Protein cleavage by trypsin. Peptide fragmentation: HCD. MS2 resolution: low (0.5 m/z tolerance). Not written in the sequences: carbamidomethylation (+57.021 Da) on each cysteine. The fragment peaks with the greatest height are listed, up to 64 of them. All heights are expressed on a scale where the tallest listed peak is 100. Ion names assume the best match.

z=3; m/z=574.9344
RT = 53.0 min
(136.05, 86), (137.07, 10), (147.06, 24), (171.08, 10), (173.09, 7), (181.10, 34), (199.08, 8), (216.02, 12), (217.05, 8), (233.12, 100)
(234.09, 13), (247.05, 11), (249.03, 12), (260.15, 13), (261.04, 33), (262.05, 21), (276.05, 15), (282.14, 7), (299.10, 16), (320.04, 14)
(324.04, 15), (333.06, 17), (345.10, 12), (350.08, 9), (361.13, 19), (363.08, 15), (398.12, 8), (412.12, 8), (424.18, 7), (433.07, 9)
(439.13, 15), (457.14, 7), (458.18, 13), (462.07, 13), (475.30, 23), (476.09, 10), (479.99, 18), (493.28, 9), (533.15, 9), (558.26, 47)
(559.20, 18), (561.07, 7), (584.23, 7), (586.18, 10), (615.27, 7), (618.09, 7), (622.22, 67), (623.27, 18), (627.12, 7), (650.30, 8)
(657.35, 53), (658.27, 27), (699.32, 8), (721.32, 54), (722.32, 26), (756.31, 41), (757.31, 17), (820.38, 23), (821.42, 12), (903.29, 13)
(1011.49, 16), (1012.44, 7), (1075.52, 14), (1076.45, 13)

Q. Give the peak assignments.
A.
147.06: y(1) +K
260.15: y(2) +L
361.13: y(3) +T
181.10: y(3)²⁺
475.30: y(4) +N
622.22: y(5) +M(+15.99)
721.32: y(6) +V
820.38: y(7) +V
650.30: y(11)²⁺
261.04: b(2) +FL
424.18: b(3) +Y
584.23: b(4) +C
699.32: b(5) +D
756.31: b(6) +G
903.29: b(7) +M(+15.99)
457.14: y(4)-H2O
458.18: y(4)-NH3
233.12: a(2)
136.05: imm(Y)
623.27: y(5) 13C
722.32: y(6) 13C
757.31: b(6) 13C
821.42: y(7) 13C

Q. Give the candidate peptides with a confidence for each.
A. FLYCDGM(+15.99)VVM(+15.99)NTLK
Posterior probability: 0.99
Runners-up: nothing close

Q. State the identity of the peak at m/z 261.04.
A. The signal at m/z 261.04 is annotated b(2): the first 2 residues (FL), charge 1+.